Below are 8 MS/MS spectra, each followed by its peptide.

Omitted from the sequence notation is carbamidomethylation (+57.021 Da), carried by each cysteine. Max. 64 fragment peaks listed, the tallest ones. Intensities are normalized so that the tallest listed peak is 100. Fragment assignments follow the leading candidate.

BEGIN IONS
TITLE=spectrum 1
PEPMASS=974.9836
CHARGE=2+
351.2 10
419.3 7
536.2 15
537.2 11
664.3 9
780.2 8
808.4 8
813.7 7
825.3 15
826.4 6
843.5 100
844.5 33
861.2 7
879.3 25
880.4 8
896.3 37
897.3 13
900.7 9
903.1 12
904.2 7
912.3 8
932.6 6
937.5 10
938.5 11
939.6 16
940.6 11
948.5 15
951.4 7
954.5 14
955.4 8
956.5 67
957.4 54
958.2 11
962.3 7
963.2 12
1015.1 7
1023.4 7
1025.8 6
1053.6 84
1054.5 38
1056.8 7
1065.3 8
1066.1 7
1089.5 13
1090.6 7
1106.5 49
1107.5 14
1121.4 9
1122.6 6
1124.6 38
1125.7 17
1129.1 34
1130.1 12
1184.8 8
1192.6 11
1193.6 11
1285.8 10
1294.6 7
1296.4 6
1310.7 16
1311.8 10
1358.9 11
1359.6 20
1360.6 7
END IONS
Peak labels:
419.3 → y3 +PFR
843.5 → y7
956.5 → y8 +I
1053.6 → y9 +P
1124.6 → y10 +A
1310.7 → y11 +W
825.3 → b6
896.3 → b7 +A
1106.5 → b9 +PI
938.5 → y8-18
808.4 → b6-17
879.3 → b7-17
1089.5 → b9-17
844.5 → y7+i
880.4 → b7-17+i
897.3 → b7+i
1054.5 → y9+i
1090.6 → b9-17+i
1107.5 → b9+i
1125.7 → y10+i
1311.8 → y11+i
Potential peptides:
1. NYVDFWAPIPPTEPFR 90%
Mods: none; Chemical formula: C95H129N21O24; Bond coverage: 6 of 15

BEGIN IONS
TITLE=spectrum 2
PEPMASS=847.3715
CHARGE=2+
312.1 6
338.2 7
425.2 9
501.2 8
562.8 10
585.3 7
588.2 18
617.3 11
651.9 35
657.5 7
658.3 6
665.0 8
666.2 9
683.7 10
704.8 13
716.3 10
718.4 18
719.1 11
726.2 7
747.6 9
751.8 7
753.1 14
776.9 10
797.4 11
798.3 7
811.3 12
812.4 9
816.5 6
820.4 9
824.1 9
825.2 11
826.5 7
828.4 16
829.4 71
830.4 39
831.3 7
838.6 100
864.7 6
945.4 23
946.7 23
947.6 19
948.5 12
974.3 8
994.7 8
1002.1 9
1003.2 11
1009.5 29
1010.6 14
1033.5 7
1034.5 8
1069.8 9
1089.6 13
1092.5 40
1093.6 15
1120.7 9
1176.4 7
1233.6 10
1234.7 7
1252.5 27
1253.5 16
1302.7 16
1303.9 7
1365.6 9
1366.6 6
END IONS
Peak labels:
338.2 → y2 +YR
501.2 → y3 +Y
588.2 → y4 +S
716.3 → y5 +Q
830.4 → y6 +N
945.4 → y7 +D
1092.5 → y8 +F
1252.5 → y9 +C
1365.6 → y10 +L
312.1 → b3-17
425.2 → b4-17
585.3 → b5-17
1176.4 → b10-17
838.6 → precursor-18(2+)
831.3 → y6+i
1093.6 → y8+i
1253.5 → y9+i
1366.6 → y10+i
Potential peptides:
1. QAELCFDNQSYYR 99%
Mods: only the fixed ones; Chemical formula: C73H104N20O25S; Bond coverage: 9 of 12

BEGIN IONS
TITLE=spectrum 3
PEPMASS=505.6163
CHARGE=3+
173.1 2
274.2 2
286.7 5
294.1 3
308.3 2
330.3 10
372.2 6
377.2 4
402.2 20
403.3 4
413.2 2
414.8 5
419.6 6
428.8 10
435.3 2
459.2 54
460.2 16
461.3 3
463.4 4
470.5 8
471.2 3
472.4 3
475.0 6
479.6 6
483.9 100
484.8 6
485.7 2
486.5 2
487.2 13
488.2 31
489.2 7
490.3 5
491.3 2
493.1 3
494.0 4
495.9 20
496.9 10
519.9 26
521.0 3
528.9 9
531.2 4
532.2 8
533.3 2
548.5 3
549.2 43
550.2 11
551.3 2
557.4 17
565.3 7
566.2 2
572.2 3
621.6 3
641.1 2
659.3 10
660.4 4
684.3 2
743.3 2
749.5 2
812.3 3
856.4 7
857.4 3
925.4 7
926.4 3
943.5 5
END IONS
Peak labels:
274.2 → y2 +VR
402.2 → y4 +GA
459.2 → y5 +G
572.2 → y6 +L
659.3 → y7 +S
330.3 → y7(2+)
435.3 → y9(2+) +PI
483.9 → y10(2+) +P
684.3 → y14(2+)
549.2 → b5
743.3 → b7 +PP
372.2 → b7(2+)
856.4 → b8 +I
428.8 → b8(2+)
943.5 → b9 +S
528.9 → b10(2+) +L
557.4 → b11(2+) +G
532.2 → b5-17
925.4 → b9-18
519.9 → b10-18(2+)
294.1 → a3
403.3 → y4+i
460.2 → y5+i
533.3 → b5-17+i
550.2 → b5+i
660.4 → y7+i
857.4 → b8+i
Potential peptides:
1. FSSNLPPISLGGAVR 99%
Mods: none; Chemical formula: C68H111N19O20; Bond coverage: 9 of 14

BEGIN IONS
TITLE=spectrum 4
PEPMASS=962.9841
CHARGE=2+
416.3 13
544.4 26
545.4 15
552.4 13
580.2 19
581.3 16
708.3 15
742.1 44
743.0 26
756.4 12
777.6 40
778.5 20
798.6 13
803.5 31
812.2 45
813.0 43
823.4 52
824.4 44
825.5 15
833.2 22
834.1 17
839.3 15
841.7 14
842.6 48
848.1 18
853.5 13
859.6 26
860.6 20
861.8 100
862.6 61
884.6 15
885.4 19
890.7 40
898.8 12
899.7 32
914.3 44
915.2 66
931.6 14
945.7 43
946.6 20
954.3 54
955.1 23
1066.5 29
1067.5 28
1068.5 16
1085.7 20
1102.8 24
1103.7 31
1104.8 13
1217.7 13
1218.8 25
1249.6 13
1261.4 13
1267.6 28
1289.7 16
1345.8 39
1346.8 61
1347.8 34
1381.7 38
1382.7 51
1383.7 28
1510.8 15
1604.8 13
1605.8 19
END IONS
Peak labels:
416.3 → y4
544.4 → y5 +K
859.6 → y8 +TVD
1102.8 → y10 +QD
1217.7 → y11 +D
1345.8 → y13 +GA
742.1 → y14(2+) +H
777.6 → y15(2+) +A
580.2 → b5
708.3 → b7 +GA
823.4 → b8 +D
1066.5 → b10 +QD
1381.7 → b13 +TVD
812.2 → b15(2+) +KI
1085.7 → y10-17
833.2 → y16-18(2+)
1249.6 → b12-17
1604.8 → b15-18
1605.8 → b15-17
552.4 → a5
954.3 → precursor-18(2+)
Potential peptides:
1. LEEAHGADQDTVDKIVGK 99%
Mods: none; Chemical formula: C81H133N23O31; Bond coverage: 9 of 17

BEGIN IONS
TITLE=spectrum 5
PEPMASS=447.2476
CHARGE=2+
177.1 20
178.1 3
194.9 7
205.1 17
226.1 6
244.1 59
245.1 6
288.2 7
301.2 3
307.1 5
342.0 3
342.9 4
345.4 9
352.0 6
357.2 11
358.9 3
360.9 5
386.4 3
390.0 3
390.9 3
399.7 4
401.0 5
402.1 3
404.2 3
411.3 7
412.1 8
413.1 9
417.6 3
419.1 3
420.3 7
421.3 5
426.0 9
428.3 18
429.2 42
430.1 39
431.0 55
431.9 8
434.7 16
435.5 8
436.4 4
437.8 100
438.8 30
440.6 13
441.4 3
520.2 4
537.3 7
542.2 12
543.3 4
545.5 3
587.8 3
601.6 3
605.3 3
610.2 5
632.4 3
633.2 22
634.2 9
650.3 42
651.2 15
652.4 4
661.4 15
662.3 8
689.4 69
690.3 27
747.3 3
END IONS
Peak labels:
244.1 → y2 +PK
357.2 → y3 +I
428.3 → y4 +A
542.2 → y5 +N
689.4 → y6 +F
345.4 → y6(2+)
205.1 → b2 +GF
352.0 → b3 +F
537.3 → b5 +NA
650.3 → b6 +I
747.3 → b7 +P
226.1 → y2-18
411.3 → y4-17
520.2 → b5-17
633.2 → b6-17
177.1 → a2
437.8 → precursor-18(2+)
543.3 → y5+i
634.2 → b6-17+i
651.2 → b6+i
690.3 → y6+i
Potential peptides:
1. GFFNAIPK 99%
Mods: none; Chemical formula: C44H64N10O10; Bond coverage: 6 of 7

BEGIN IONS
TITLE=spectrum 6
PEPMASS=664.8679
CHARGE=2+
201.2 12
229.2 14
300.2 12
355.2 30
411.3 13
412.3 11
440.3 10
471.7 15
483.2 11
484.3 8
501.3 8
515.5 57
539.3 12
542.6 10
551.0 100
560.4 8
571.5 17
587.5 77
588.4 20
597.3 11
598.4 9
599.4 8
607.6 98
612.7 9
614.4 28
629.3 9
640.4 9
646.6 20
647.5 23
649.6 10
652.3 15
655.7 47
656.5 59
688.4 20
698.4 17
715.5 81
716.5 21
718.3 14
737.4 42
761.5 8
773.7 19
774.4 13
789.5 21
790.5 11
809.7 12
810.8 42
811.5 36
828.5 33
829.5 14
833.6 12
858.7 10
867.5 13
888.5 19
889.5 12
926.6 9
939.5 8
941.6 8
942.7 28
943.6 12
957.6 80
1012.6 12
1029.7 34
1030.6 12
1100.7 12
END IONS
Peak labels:
587.5 → y5
715.5 → y6 +Q
828.5 → y7 +I
942.7 → y8 +N
1029.7 → y9 +S
515.5 → y9(2+)
1100.7 → y10 +A
551.0 → y10(2+)
607.6 → y11(2+) +L
229.2 → b2 +DL
300.2 → b3 +A
501.3 → b5 +SN
614.4 → b6 +I
698.4 → y6-17
1012.6 → y9-17
483.2 → b5-18
597.3 → b6-17
201.2 → a2
655.7 → precursor-18(2+)
588.4 → y5+i
716.5 → y6+i
829.5 → y7+i
943.6 → y8+i
1030.6 → y9+i
Potential peptides:
1. DLASNIQGNLKR 99%
Mods: none; Chemical formula: C55H97N19O19; Bond coverage: 7 of 11

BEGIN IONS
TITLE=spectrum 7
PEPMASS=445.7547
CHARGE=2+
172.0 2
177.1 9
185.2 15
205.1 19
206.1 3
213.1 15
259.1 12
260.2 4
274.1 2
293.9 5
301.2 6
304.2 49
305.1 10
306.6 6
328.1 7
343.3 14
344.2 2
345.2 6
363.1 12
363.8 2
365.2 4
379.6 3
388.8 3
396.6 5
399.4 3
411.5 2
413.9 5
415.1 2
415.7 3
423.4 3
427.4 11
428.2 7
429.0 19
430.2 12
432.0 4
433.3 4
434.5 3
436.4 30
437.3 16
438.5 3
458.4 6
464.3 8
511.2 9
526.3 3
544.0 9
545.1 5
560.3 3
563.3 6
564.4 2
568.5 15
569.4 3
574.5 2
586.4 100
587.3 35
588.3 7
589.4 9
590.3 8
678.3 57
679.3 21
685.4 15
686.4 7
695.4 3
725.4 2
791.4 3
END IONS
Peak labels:
365.2 → y3 +AM[Oxidation]K
464.3 → y4 +V
563.3 → y5 +V
678.3 → y6 +D
791.4 → y7 +L
213.1 → b2 +VL
328.1 → b3 +D
427.4 → b4 +V
526.3 → b5 +V
185.2 → a2
564.4 → y5+i
679.3 → y6+i
Potential peptides:
1. VLDVVAM[Oxidation]K 99%
Mods: oxidation on M7; Chemical formula: C39H71N9O12S; Bond coverage: 5 of 7

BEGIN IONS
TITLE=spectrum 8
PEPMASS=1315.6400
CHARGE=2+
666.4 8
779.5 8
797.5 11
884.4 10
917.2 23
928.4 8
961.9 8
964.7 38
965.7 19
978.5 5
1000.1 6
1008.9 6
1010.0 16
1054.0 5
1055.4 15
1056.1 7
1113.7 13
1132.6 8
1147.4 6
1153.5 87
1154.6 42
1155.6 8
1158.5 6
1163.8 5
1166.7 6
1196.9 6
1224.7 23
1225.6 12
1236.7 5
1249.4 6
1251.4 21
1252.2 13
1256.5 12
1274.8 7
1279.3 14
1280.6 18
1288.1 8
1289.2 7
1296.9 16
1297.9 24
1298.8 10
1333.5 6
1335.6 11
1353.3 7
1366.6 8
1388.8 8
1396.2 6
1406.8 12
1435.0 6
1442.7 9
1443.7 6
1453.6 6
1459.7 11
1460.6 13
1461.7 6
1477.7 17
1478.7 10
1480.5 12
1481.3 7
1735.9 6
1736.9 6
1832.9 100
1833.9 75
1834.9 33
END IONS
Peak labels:
928.4 → y10
1153.5 → y13 +PGA
1224.7 → y14 +A
1366.6 → y16 +AA
1480.5 → y17 +N
1113.7 → y24(2+)
978.5 → b9
1335.6 → b13
1406.8 → b14 +A
1477.7 → b15 +A
1132.6 → b11-18
1388.8 → b14-18
1459.7 → b15-18
1460.6 → b15-17
1236.7 → a12
1154.6 → y13+i
1225.6 → y14+i
1461.7 → b15-17+i
1478.7 → b15+i
Potential peptides:
1. DGTMLLEFATANAAAPGAGSGPAGNVNR 90%
Mods: none; Chemical formula: C110H176N34O39S; Bond coverage: 8 of 27

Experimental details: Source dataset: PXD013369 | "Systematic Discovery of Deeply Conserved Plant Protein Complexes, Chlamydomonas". Sample organism: Chlamydomonas reinhardtii. Digestion: trypsin. The fragment scans are low resolution (about ±0.5 m/z).